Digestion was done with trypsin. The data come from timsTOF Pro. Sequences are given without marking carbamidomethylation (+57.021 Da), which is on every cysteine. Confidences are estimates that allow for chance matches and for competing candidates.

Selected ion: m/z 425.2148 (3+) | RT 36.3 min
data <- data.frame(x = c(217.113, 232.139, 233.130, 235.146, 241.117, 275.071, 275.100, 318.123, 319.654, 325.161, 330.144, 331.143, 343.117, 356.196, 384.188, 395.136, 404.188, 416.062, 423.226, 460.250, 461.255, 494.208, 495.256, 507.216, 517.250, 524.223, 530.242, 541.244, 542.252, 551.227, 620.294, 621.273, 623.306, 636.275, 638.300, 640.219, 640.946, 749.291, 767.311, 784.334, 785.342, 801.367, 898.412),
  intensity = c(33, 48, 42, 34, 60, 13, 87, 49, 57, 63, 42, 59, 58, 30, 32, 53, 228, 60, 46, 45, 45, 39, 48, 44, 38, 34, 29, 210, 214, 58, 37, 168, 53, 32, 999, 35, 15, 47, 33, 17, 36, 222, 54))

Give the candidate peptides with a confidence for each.
YVLPYPHGDGR
Reliability: 99%

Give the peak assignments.
y2 232.139, a2 235.146, y6++ 319.654, y3-NH3 330.144, y4 404.188, y5-NH3 524.223, y5 541.244, y6-H2O 620.294, y6-NH3 621.273, y6 638.300, y7-NH3 784.334, y7 801.367, y8 898.412

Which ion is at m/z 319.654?
The ion at m/z 319.654 is y6++, corresponding to the last 6 residues (PHGDGR), charge 2+.

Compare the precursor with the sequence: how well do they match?
Calculation gives m/z 425.2157, hence an error of -2.0 ppm.

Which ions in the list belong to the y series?
y2, y4, y5, y6, y7 and y8.

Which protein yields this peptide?
Alpha-2-macroglobulin-like (LOC116039002, A0A8C9XDN2, Sander lucioperca), residues 650 to 660; number of other genes with the same peptide: 1.